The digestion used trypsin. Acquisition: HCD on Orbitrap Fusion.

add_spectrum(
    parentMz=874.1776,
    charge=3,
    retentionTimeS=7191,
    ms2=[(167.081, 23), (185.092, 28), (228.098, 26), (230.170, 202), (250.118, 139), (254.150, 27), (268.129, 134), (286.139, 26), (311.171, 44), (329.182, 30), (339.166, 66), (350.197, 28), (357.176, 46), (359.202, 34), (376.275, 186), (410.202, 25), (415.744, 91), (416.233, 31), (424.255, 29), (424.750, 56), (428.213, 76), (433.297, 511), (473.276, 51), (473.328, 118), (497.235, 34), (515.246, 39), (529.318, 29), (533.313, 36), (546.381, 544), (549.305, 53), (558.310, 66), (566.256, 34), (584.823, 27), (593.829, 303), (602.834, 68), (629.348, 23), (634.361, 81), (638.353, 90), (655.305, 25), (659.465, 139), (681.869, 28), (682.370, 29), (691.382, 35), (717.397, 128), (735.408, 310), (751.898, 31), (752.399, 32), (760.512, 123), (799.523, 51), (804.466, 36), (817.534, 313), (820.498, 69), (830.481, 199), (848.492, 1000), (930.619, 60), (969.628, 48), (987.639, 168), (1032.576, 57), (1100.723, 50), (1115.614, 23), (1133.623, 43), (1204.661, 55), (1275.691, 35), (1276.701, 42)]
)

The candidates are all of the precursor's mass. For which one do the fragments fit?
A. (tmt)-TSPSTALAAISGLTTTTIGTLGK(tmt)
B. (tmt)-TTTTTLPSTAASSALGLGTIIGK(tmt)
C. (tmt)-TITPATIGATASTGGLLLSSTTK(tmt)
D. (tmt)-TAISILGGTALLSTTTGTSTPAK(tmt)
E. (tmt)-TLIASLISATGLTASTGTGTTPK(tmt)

Best fit: B

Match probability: 0.99
Explained peaks: 167.081 internal PS-H2O, 185.092 internal PS, 230.170 intact tag, 268.129 internal PST-H2O, 286.139 internal PST, 329.182 internal SALG, 357.176 internal PSTA, 376.275 y1, 428.213 internal PSTAA, 433.297 y2, 515.246 internal PSTAAS, 533.313 b3, 546.381 y3, 634.361 b4, 659.465 y4, 717.397 b5-H2O, 735.408 b5, 760.512 y5, 799.523 y6-H2O, 817.534 y6, 820.498 a6, 830.481 b6-H2O, 848.492 b6, 930.619 y7, 969.628 y8-H2O, 987.639 y8, 1032.576 b8, 1100.723 y9, 1115.614 b9-H2O, 1133.623 b9, 1204.661 b10, 1275.691 b11, 1276.701 b11 isotope